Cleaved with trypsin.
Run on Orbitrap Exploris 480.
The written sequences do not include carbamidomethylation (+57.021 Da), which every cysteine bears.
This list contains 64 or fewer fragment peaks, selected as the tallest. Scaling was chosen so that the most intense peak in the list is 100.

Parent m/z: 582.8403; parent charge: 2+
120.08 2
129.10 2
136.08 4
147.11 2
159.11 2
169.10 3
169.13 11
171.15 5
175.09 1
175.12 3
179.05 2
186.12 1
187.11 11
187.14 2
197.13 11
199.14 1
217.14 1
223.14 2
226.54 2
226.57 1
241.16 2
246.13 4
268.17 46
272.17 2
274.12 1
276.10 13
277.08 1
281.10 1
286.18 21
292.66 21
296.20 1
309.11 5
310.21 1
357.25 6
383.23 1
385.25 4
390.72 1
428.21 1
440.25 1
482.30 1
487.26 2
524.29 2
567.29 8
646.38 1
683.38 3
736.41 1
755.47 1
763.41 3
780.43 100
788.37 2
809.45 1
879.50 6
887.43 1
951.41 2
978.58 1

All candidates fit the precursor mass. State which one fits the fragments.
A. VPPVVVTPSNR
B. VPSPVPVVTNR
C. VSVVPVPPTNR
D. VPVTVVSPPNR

Option C.

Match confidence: 99%
Fragment annotation: 780.43 -> y(7), 268.17 -> b(3)-H2O, 292.66 -> y(5)^2, 286.18 -> b(3), 169.13 -> int(VP-CO), 197.13 -> int(VP), 187.11 -> b(2), 567.29 -> y(5)-NH3, 879.50 -> y(8), 357.25 -> a(4), 171.15 -> int(VV-CO), 385.25 -> b(4), 683.38 -> y(6), 169.10 -> b(2)-H2O, 175.12 -> y(1), 763.41 -> y(7)-NH3, 487.26 -> y(4), 159.11 -> a(2), 199.14 -> int(VV), 296.20 -> int(VVP), 978.58 -> y(9), 390.72 -> y(7)^2, 383.23 -> int(SVVP), 482.30 -> b(5), 440.25 -> y(8)^2